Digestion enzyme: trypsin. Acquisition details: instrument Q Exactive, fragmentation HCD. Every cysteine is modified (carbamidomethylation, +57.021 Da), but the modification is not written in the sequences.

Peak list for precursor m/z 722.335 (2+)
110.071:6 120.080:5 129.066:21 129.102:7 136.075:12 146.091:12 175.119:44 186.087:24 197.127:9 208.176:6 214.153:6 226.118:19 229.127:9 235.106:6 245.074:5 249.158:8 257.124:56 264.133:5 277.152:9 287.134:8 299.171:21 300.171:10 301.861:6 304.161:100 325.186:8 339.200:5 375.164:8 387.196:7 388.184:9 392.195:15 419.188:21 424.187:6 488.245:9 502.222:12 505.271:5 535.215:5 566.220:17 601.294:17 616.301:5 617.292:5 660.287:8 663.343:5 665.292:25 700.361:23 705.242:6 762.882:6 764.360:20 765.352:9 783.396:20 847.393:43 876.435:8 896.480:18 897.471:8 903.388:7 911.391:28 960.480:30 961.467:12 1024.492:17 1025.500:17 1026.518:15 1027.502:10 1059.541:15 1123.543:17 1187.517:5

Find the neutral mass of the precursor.
Applying (m/z − 1.00728) × 2 yields 1442.655 Da.

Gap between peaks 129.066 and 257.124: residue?
Here the gap is 128.058, a match for glutamine (Q) with its residue mass of 128.059.

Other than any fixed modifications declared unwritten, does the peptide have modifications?
Yes, record oxidation on M6 and oxidation on M9.

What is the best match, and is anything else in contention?
- AGQYLM(ox)VVM(ox)DER	0.99

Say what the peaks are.
129.07 b2, 136.08 imm Y, 175.12 y1, 186.09 internal GQ, 229.13 a3, 245.07 internal DE, 249.16 internal YL-CO, 257.12 b3, 277.15 internal YL, 287.13 y2-NH3, 304.16 y2, 419.19 y3, 424.19 internal YLM(ox), 502.22 y4-CH4SO, 566.22 y4, 601.29 y5-CH4SO, 665.29 y5, 700.36 y6-CH4SO, 764.36 y6, 847.39 y7-CH4SO, 911.39 y7, 960.48 y8-CH4SO, 1123.54 y9-CH4SO